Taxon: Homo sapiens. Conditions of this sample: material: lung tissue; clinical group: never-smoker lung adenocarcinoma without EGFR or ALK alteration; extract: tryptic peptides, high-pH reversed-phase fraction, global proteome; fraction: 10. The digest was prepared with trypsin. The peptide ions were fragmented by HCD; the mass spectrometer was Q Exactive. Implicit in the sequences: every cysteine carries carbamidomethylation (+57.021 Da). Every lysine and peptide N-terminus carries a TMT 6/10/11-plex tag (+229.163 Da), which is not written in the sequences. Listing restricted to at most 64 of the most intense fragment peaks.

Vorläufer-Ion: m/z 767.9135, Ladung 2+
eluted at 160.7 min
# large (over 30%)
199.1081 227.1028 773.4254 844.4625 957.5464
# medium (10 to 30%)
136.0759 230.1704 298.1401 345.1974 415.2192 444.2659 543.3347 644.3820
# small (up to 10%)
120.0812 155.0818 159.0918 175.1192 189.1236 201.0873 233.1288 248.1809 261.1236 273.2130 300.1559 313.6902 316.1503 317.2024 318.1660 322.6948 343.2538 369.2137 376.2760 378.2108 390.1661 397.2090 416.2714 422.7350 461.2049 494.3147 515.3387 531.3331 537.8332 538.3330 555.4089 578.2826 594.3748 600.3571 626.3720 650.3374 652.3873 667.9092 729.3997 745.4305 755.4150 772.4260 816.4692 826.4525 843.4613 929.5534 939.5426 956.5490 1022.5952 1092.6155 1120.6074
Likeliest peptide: DVVTEAIYPEAV (99%)
PTMs: only the fixed ones
Formula: C67[13C]4H112N13[15N]O23
Calculated monoisotopic mass: 1533.8129 Da
Species: Homo sapiens
Residues the ladder does not order: A11-V12
Ion assignments: [(136.08, "immonium Y"), (189.12, "y2"), (199.11, "internal PE-CO"), (201.09, "internal EA"), (227.10, "internal PE"), (230.17, "whole tag"), (233.13, "internal YP-CO"), (261.12, "internal YP"), (298.14, "internal PEA"), (300.16, "y3-H2O"), (317.20, "a1"), (318.17, "y3"), (345.20, "b1"), (390.17, "internal YPE"), (397.21, "y4-H2O"), (415.22, "y4"), (416.27, "a2"), (444.27, "b2"), (461.20, "internal YPEA"), (515.34, "a3"), (543.33, "b3"), (578.28, "y5"), (626.37, "b4-H2O"), (644.38, "b4"), (745.43, "a5"), (755.42, "b5-H2O"), (773.43, "b5"), (816.47, "a6"), (826.45, "b6-H2O"), (844.46, "b6"), (929.55, "a7"), (939.54, "b7-H2O"), (957.55, "b7"), (1092.62, "a8"), (1120.61, "b8")]